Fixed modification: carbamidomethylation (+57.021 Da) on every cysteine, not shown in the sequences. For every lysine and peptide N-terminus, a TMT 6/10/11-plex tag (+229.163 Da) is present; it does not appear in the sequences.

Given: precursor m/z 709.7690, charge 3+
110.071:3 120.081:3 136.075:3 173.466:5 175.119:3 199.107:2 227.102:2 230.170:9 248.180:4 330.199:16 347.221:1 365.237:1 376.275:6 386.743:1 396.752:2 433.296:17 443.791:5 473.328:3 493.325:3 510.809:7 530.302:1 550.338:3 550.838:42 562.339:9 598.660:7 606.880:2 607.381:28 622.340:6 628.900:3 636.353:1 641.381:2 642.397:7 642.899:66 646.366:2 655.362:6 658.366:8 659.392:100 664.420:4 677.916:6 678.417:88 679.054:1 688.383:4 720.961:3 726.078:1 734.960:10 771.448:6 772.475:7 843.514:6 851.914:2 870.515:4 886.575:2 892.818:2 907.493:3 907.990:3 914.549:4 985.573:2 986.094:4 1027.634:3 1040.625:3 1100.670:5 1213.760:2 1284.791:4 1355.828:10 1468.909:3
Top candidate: AKVEVDLAAIPEGK (99%)
Modified residues: only the fixed ones
Elemental formula: C88[13C]12H170N19[15N]3O27
Calculated monoisotopic mass: 2126.2919 Da
Precursor mass error: -3.2 ppm
Share of listed intensity explained: 77%
Backbone bonds with an ion: 10 of 13
From protein: Cytochrome b-c1 complex subunit Rieske, mitochondrial (CTHT_0036520, G0S7E0)
Location: 110-123
Observed mass: 2126.285 Da
Specificity: one end was not made by the enzyme
Stretches of unproven order: A1-E4
Peaks accounted for: 199.107 (PE-CO internal), 227.102 (PE internal), 230.170 (tag ion), 330.199 (y4(2+)), 376.275 (y1), 386.743 (y5(2+)), 433.296 (y2), 443.791 (b4(2+)), 493.325 (b5(2+)), 550.838 (b6(2+)), 562.339 (y3), 607.381 (b7(2+)), 641.381 (y4-H2O), 642.899 (b8(2+)), 659.392 (y4), 678.417 (b9(2+)), 734.960 (b10(2+)), 772.475 (y5), 843.514 (y6), 886.575 (b4), 914.549 (y7), 1027.634 (y8), 1100.670 (b6), 1213.760 (b7), 1284.791 (b8), 1355.828 (b9), 1468.909 (b10)

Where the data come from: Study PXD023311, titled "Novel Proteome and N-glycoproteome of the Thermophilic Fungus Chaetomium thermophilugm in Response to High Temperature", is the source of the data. Sample organism: Thermochaetoides thermophila. Conditions of this sample: strain: CGMCC 3.17990; material: mycelium; medium: CCM medium; time: 3 days growth; temperature: 30, 50 and 55 °C mixed in one TMT set; fraction: 3. The proteins underwent trypsin digestion. Run on Q Exactive Plus, fragmented with HCD.